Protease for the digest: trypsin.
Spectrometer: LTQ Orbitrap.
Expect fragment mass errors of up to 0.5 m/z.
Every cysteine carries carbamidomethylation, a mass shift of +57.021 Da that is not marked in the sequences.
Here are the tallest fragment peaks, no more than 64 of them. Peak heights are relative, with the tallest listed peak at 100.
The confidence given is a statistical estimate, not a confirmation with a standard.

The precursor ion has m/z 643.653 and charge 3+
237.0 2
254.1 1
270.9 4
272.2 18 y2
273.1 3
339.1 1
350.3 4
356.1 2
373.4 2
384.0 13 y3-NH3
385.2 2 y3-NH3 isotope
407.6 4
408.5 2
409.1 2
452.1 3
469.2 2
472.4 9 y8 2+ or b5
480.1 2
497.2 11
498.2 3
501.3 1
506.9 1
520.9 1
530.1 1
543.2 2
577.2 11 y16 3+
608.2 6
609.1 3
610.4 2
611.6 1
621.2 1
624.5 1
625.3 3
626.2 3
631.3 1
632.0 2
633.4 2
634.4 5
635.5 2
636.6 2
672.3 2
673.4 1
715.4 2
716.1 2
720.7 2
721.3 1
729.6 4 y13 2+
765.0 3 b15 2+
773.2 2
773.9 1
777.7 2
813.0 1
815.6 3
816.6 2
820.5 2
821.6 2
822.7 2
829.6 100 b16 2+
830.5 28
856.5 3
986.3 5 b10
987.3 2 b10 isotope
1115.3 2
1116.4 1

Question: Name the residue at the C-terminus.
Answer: Arginine (R).

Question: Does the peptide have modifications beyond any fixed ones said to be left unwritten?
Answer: None.

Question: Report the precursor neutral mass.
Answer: Computed: 1927.937 Da. Method: (m/z − 1.00728) × 3.

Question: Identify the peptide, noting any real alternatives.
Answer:
1) AESALGGERDETGRVEPR (prob. 99%)

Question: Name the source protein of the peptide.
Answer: Cell division protein ZipA (zipA, A0ABN9I822, Ralstonia pickettii), residues 55 to 72.